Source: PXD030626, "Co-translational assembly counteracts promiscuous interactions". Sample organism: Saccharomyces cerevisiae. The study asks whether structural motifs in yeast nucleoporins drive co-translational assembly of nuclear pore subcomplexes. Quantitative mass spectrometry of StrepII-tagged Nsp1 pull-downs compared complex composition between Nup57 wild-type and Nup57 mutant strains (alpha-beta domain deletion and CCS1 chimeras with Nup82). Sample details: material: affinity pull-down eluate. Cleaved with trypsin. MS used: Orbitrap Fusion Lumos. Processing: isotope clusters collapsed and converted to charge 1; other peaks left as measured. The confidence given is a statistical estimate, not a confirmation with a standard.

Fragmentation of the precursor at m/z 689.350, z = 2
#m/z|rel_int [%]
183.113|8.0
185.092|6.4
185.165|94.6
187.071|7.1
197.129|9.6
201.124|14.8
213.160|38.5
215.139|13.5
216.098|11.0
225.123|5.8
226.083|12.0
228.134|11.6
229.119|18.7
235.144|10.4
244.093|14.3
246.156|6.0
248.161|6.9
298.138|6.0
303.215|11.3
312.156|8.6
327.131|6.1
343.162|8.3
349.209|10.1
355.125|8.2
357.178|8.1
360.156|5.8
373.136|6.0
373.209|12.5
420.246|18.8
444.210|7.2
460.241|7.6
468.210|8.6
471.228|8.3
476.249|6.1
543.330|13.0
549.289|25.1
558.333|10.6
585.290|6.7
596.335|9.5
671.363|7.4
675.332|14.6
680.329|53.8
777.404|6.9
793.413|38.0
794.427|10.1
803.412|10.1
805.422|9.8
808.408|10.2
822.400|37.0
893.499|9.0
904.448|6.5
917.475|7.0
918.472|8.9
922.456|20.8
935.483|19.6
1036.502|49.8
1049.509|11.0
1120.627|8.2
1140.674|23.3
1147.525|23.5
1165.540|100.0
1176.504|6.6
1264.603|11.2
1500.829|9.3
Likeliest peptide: LVENELMEATTK
Certainty: 0.99
Calculated monoisotopic mass: 1376.6857 Da | Explained intensity: 60% | Cleavages seen: 10 of 11 | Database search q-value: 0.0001 | From protein: GID complex subunit 1 (VID30, P53076) | Order not fixed by the main ion series: T11-K12
Assignments: y(10) 1165.540; a(2) 185.165; y(6) 680.329; y(9) 1036.502; b(2) 213.160; y(7) 793.413; y(5) 549.289; y(10)-H2O 1147.525; y(8) 922.456; y(4) 420.246; internal VE 229.119; internal VE-CO 201.124; internal EN 244.093; internal EN-H2O 226.083; y(11) 1264.603; internal EN-CO 216.098; y(3) 349.209; internal VEN 343.162; internal ENE-H2O 355.125; internal NEL 357.178; y(2) 248.161; b(5) 585.290; y(8)-H2O 904.448; internal ENE 373.136